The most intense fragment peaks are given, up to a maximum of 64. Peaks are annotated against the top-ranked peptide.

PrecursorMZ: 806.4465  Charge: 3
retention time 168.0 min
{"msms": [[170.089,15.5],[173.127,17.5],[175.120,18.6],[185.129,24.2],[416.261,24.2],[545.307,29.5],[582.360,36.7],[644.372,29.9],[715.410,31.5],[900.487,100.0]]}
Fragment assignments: 175.120 y1 | 416.261 y4 | 545.307 y5 | 644.372 y6 | 715.410 y7 | 900.487 y9 | 185.129 b2 | 582.360 b7
Putative peptide: LAVGLGAIGPGIGQGNAAGQAVEGIAR 0.90
Formula: C104H177N33O33
Calculated mass: 2416.3187 Da
Precursor mass error: -0.4 ppm
Share of listed intensity explained: 90%
Cleavages seen: 8 of 26
Measured neutral mass: 2416.318 Da
Cleavage: one end was not made by the enzyme

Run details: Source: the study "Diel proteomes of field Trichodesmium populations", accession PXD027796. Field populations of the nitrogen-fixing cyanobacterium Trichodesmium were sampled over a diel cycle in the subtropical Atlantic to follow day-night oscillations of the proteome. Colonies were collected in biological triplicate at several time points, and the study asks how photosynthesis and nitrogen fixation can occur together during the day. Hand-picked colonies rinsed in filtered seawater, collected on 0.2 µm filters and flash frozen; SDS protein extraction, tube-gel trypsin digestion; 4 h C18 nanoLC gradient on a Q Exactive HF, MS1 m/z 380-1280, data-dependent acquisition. Conditions of this sample: organism: Trichodesmium; material: colonies of mixed morphology; setting: open ocean surface, subtropical Atlantic; extract: SDS protein extract, tryptic digest. The protease used was trypsin. The spectra were recorded on Q Exactive HF.